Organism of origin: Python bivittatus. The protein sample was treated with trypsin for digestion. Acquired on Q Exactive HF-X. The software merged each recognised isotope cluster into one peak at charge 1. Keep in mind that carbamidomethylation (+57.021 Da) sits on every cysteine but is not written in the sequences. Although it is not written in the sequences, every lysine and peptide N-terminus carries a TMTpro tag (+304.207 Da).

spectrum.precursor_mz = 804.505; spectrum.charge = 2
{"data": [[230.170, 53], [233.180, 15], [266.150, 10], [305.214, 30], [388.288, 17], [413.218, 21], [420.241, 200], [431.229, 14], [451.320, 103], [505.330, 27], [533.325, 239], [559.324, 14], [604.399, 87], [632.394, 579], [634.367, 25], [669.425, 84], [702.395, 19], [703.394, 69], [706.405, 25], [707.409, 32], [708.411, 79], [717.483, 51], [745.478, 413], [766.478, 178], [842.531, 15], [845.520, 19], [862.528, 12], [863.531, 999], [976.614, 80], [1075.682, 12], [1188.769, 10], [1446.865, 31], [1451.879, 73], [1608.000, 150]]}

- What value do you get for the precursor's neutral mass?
  M = (m/z − 1.00728) × 2 = 1606.995 Da.

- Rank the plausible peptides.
  DLVIPPAFK
Match confidence: very strong, 99%
Alternative assignments: none found

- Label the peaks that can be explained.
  [(266.150, "int(PPA)"), (305.214, "whole tag"), (413.218, "int(PPAF)"), (420.241, "b1"), (451.320, "y1"), (505.330, "a2"), (533.325, "b2"), (604.399, "a3"), (632.394, "b3"), (669.425, "y3"), (717.483, "a4"), (745.478, "b4"), (766.478, "y4"), (842.531, "b5"), (863.531, "y5"), (976.614, "y6"), (1075.682, "y7"), (1188.769, "y8"), (1608.000, "prec")]

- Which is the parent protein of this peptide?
  Titin (TTN, A0A9F5I8Y1), residues 21437 to 21445.

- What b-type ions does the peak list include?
  b1, b2, b3, b4 and b5.

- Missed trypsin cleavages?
  Zero.

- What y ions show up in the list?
  y1, y3, y4, y5, y6, y7 and y8.